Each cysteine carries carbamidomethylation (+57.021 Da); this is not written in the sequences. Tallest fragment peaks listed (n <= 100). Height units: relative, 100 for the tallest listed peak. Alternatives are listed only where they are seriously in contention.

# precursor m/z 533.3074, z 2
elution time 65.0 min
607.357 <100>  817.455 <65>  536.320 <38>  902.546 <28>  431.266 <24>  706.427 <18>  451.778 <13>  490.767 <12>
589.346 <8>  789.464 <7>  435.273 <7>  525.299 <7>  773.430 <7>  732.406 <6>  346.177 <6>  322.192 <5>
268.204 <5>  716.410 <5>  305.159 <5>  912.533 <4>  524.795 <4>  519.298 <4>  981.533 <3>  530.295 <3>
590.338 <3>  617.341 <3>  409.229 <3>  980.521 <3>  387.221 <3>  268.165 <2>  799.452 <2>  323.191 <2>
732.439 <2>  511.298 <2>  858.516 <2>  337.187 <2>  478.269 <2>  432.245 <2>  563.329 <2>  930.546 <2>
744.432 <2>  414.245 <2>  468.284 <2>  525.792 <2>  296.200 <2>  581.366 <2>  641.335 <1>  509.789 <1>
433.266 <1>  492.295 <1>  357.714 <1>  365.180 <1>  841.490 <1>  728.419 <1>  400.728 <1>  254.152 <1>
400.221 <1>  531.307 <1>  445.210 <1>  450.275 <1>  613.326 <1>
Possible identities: {"YLT[Dehydrated]VATIFR": "90%"}
Elemental formula: C52H80N12O12
Precursor mass error: -1.5 ppm
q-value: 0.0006
Observed mass: 1064.600 Da
Fragment matches:
* 322.19 = y2
* 435.27 = y3
* 536.32 = y4
* 607.36 = y5
* 706.43 = y6
* 789.46 = y7
* 902.55 = y8
* 451.78 = y8 2+
* 530.30 = b5
* 744.43 = b7
* 305.16 = y2-NH3
* 519.30 = y4-NH3
* 589.35 = y5-H2O
* 524.80 = prec-NH3 2+
* 254.15 = int. T[Dehydrated]VA
* 296.20 = int. LT[Dehydrated]V

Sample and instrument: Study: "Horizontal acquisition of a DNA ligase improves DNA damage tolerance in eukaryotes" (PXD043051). The sample was sourced from Adineta vaga. Sample conditions: material: whole animal soluble protein extract. enzyme=trypsin. The instrument was timsTOF Pro.